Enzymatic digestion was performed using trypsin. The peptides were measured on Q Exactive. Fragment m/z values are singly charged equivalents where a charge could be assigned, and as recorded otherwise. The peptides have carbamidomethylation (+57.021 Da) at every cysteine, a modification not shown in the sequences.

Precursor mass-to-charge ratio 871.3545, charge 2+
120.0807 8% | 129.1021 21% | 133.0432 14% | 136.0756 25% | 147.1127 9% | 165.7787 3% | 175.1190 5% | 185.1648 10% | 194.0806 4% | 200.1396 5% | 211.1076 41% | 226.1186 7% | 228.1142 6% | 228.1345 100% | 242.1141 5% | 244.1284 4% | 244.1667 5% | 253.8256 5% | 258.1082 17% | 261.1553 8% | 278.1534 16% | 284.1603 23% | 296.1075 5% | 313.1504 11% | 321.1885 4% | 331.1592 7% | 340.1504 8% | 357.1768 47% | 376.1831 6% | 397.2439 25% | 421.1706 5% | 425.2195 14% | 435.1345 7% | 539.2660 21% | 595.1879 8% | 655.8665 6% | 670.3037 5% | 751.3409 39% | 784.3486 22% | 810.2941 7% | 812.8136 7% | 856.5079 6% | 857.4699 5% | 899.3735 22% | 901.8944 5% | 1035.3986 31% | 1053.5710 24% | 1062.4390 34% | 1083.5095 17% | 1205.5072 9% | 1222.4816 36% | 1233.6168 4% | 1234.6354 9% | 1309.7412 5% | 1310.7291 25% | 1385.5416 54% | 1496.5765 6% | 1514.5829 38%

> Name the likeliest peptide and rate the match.
- VQEYCYDNMNFMK (prob. 0.99)

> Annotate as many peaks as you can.
b2	228.1345
y10	1385.5416
b3	357.1768
b2-NH3	211.1076
y11	1514.5829
y9	1222.4816
y8	1062.4390
immonium Y	136.0756
y7	899.3735
y6	784.3486
y1-H2O	129.1021
y4	539.2660
internal-QE	258.1082
y2	278.1534
immonium C(cam)	133.0432
y3	425.2195
y1	147.1127
b3-NH3	340.1504
immonium F	120.0807
y12-H2O^2	812.8136
y11-H2O	1496.5765
y5	670.3037
internal-QEY	421.1706
a2	200.1396